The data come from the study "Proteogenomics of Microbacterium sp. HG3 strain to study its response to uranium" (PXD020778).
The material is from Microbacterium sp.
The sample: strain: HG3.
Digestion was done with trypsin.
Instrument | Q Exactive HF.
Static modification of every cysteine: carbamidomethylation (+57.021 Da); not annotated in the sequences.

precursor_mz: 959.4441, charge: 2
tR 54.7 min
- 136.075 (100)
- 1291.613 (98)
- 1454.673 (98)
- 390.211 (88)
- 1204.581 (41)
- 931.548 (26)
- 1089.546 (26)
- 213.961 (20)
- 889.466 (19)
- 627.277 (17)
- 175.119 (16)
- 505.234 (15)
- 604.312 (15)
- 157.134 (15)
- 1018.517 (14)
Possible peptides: {"DGYKYSDAETAIVDGASR": 0.99}
Mods: none; Formula: C81H124N22O32; Calculated mass: 1916.8752 Da; Precursor error: -0.8 ppm; Share of listed intensity explained: 90%; Bonds covered: 10 of 17; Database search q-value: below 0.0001; Measured neutral mass: 1916.874 Da; Order not shown by the fragments: D1-K4, T10-I12, G15-S17
Ion assignments: y1 (175.119), y4 (390.211), y5 (505.234), y6 (604.312), y9 (889.466), y10 (1018.517), y11 (1089.546), y12 (1204.581), y13 (1291.613), y14 (1454.673), b5 (627.277), imm. Y (136.075)